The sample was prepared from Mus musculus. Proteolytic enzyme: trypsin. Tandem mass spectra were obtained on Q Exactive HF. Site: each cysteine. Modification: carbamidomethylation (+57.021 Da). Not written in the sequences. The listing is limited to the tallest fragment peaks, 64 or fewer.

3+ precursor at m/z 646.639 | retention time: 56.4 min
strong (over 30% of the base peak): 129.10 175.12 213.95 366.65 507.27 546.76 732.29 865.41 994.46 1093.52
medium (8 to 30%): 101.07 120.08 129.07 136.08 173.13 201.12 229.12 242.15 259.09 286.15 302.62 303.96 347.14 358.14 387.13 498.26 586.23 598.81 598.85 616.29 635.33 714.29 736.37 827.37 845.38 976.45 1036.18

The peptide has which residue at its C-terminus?
Arginine (R).

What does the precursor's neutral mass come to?
With 1.00728 as the proton mass, (m/z − 1.00728) × 3 = 1936.895 Da.

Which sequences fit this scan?
EQM(ox)AQQLVEETQGFQR (very high, 99%)

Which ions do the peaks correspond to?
{"175.12": "y1", "507.27": "y4", "635.33": "y5", "736.37": "y6", "865.41": "y7", "994.46": "y8", "1093.52": "y9", "732.29": "b6", "845.38": "b7", "286.15": "y2-NH3", "976.45": "y8-H2O", "387.13": "b3-H2O", "586.23": "b5-H2O", "714.29": "b6-H2O", "827.37": "b7-H2O", "201.12": "int(VE-CO)", "229.12": "int(VE)", "242.15": "int(QL)", "259.09": "int(EE)", "347.14": "int(QM(ox)A)", "101.07": "imm(Q)", "120.08": "imm(F)"}

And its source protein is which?
Plectin (Plec, Q9QXS1), residues 2496 to 2511.

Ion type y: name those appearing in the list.
y1, y4, y5, y6, y7, y8 and y9.